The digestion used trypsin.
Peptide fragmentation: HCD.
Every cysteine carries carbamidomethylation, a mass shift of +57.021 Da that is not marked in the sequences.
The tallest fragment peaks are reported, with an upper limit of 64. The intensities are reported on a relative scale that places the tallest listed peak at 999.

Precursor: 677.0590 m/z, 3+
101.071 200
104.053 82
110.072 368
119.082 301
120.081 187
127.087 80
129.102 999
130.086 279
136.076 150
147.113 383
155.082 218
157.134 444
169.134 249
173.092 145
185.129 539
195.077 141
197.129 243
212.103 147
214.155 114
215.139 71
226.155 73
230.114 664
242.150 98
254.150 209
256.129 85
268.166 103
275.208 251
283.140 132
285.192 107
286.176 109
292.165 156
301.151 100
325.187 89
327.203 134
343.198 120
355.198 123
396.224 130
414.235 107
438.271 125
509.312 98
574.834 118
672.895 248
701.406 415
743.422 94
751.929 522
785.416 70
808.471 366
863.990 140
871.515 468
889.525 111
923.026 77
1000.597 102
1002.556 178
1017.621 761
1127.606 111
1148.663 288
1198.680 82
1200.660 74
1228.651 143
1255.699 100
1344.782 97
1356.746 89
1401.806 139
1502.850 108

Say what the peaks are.
  147.113 y_1 +K
  275.208 y_2 +K
  438.271 y_3 +Y
  1017.621 y_8
  509.312 y_8^2+
  1148.663 y_9 +M
  574.834 y_9^2+
  1344.782 y_11 +PV
  672.895 y_11^2+
  1401.806 y_12 +G
  701.406 y_12^2+
  1502.850 y_13 +T
  751.929 y_13^2+
  808.471 y_14^2+ +L
  923.026 y_16^2+ +TQ
  185.129 b_2 +LA
  286.176 b_3 +T
  414.235 b_4 +Q
  129.102 y_1-H2O
  130.086 y_1-NH3
  1000.597 y_8-NH3
  743.422 y_13-NH3^2+
  863.990 y_15-NH3^2+
  268.166 b_3-H2O
  396.224 b_4-H2O
  157.134 a_2
  127.087 int. GP-CO
  155.082 int. GP
  169.134 int. PV-CO
  173.092 int. AT
  197.129 int. PV
  212.103 int. TQ-H2O
  214.155 int. QL-CO
  215.139 int. LT
  230.114 int. TQ
  242.150 int. QL
  254.150 int. GPV
  256.129 int. TGP
  283.140 int. ATQ-H2O
  292.165 int. YK
  301.151 int. ATQ
  325.187 int. TQL-H2O
  343.198 int. TQL
  355.198 int. TGPV
  101.071 Q immonium
  104.053 M immonium
  136.076 Y immonium

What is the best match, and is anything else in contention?
LATQLTGPVMPIRNVYKK
Estimated probability: 99%
Other candidates: none found

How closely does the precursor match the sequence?
The error is -0.1 ppm relative to the theoretical m/z of 677.0591.

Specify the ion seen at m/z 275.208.
The m/z 275.208 peak is y_2, meaning the last 2 residues (KK), charge 1+.

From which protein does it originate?
Large ribosomal subunit protein eL13 (Rpl13, P47963), residues 146 to 163.

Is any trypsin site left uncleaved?
2, located after R13 and K17.